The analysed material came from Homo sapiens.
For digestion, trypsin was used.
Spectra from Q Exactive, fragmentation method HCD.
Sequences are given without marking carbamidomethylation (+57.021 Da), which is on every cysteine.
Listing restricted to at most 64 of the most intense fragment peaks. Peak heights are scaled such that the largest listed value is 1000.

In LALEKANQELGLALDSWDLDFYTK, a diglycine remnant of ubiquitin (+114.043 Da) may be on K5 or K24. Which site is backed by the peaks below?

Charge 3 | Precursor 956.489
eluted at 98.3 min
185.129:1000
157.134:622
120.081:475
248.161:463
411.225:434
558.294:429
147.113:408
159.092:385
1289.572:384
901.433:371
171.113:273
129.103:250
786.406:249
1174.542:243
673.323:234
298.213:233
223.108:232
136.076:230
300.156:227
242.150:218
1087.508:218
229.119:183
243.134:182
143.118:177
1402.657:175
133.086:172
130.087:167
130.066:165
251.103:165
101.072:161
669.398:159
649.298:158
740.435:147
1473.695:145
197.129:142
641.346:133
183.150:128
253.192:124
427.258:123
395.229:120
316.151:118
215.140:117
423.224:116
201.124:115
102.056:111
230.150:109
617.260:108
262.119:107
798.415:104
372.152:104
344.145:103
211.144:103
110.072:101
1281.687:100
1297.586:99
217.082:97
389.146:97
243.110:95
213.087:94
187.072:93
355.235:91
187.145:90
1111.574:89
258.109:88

K5 accounts for y2 at 248.161, y3 at 411.225 and y4 at 558.294, which K24 cannot do. The peptide is LALEK[+114.0429]ANQELGLALDSWDLDFYTK, with the modification on K5.

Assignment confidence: 0.99
Identified fragments:
101.072,imm Q
102.056,imm E
120.081,imm F
129.103,y1-H2O
130.087,y1-NH3
136.076,imm Y
143.118,int. LG-CO
147.113,y1
157.134,a2
159.092,imm W
171.113,int. LG
185.129,b2
201.124,int. LD-CO
215.140,int. LE-CO
229.119,int. LD
230.150,y2-H2O
242.150,int. GLA
243.110,int. NQ
243.134,int. LE
248.161,y2
258.109,int. QE
298.213,b3
300.156,int. ELG
316.151,int. LDS
344.145,int. DLD
355.235,int. LGLA
372.152,int. NQE
389.146,int. DSW
411.225,y3
427.258,b4
558.294,y4
641.346,b11²⁺
669.398,b5
673.323,y5
740.435,b6
786.406,y6
901.433,y7
1087.508,y8
1111.574,b9
1174.542,y9
1281.687,b11
1289.572,y10
1402.657,y11
1473.695,y12